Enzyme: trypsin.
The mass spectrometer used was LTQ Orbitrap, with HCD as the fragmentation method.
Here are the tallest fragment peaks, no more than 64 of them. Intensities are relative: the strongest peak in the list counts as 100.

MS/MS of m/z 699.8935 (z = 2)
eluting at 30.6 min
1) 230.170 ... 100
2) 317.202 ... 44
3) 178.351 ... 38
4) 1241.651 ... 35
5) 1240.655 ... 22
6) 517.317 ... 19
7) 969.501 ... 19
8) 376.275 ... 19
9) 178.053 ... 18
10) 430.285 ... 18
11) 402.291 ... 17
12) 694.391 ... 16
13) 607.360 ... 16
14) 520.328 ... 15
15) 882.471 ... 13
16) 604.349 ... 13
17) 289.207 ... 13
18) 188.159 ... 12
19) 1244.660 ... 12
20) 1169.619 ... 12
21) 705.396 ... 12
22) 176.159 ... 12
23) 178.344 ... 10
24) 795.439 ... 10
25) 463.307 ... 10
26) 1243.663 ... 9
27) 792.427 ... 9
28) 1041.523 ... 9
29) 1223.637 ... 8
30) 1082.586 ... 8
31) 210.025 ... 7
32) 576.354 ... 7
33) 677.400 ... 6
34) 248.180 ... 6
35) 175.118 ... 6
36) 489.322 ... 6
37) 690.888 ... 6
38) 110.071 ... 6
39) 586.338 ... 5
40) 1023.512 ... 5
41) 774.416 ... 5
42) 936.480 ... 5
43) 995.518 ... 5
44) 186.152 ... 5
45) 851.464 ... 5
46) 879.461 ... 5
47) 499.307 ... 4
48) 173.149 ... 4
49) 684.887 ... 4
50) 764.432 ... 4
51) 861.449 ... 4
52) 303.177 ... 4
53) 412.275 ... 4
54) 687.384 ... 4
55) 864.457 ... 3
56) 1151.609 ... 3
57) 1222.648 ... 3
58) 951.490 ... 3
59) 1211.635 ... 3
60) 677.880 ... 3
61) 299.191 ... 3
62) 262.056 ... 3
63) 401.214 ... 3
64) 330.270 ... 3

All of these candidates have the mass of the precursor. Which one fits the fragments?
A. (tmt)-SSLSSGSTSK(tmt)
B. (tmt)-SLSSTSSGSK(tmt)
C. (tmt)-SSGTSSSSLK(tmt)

Which one? B, (tmt)-SLSSTSSGSK(tmt). b and y ions with a match: 10 for A, 18 for B and 4 for C.

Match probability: 99%
Fragment annotation: tag ion at 230.170, a1 at 289.207, b1 at 317.202, y1 at 376.275, a2 at 402.291, b2-H2O at 412.275, b2 at 430.285, y2 at 463.307, a3 at 489.322, b3-H2O at 499.307, b3 at 517.317, y3 at 520.328, a4 at 576.354, b4-H2O at 586.338, b4 at 604.349, y4 at 607.360, a5 at 677.400, b5-H2O at 687.384, prec-H2O++ at 690.888, y5 at 694.391, b5 at 705.396, a6 at 764.432, b6-H2O at 774.416, b6 at 792.427, y6 at 795.439, a7 at 851.464, b7-H2O at 861.449, y7-H2O at 864.457, b7 at 879.461, y7 at 882.471, b8 at 936.480, y8-H2O at 951.490, y8 at 969.501, a9 at 995.518, b9 at 1023.512, y9 at 1082.586